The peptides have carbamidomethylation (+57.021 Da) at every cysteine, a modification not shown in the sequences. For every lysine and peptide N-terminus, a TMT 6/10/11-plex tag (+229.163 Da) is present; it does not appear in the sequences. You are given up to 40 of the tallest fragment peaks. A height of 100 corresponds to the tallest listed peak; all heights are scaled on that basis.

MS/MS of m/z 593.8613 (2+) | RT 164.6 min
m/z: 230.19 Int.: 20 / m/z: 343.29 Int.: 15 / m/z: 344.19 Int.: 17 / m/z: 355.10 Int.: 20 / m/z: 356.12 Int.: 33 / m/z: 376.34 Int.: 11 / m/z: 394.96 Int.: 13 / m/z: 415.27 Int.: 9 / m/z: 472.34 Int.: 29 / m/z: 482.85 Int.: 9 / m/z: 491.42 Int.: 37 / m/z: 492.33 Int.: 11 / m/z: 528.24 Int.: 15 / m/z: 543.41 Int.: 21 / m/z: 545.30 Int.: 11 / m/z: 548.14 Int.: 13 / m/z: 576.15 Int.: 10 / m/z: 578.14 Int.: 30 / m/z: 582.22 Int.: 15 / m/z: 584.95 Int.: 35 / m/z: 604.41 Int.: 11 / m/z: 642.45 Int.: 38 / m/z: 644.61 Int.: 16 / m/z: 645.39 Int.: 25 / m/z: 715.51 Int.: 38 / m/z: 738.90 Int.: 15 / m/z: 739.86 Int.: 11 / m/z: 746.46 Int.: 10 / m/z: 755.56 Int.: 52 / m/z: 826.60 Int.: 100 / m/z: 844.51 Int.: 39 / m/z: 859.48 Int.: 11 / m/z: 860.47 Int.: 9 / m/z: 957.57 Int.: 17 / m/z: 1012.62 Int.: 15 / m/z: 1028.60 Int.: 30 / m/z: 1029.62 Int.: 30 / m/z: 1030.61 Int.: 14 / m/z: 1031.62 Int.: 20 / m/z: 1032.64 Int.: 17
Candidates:
  LEAVLAWR - high
Molecular formula: C53[13C]4H92N13[15N]O13 | Calculated mass: 1185.7073 Da | Precursor error: +0.6 ppm | Bond coverage: 7 of 7 | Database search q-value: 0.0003 | Protein match: Tubulin epsilon and delta complex protein 1 (TEDC1, Q86SX3) | Location: 309-316 | Taxon: Homo sapiens | Neutral mass: 1185.708 Da | Order not shown by the fragments: none
Peak annotations: 343.29 is b1; 344.19 is y2-NH3; 415.27 is y3-NH3; 472.34 is b2; 543.41 is b3; 545.30 is y4; 584.95 is prec-H2O++; 642.45 is b4; 715.51 is y6; 755.56 is b5; 826.60 is b6; 844.51 is y7; 1012.62 is b7

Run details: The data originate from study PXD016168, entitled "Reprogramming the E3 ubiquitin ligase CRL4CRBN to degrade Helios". Taxonomy: Homo sapiens. The sample: run type: fraction series; strain: Jurkat; material: cells; health: T-cell acute lymphoblastic leukemia cell line; time: 4 hours; tmt channels: vehicle (DMSO) x3, ALV1 1 µM, ALV2 1 µM; fraction: 7. Digestion was done with trypsin. Instrument and fragmentation method: Orbitrap Fusion Lumos, CID. Fragments were measured at unit resolution, so match them within 0.5 m/z.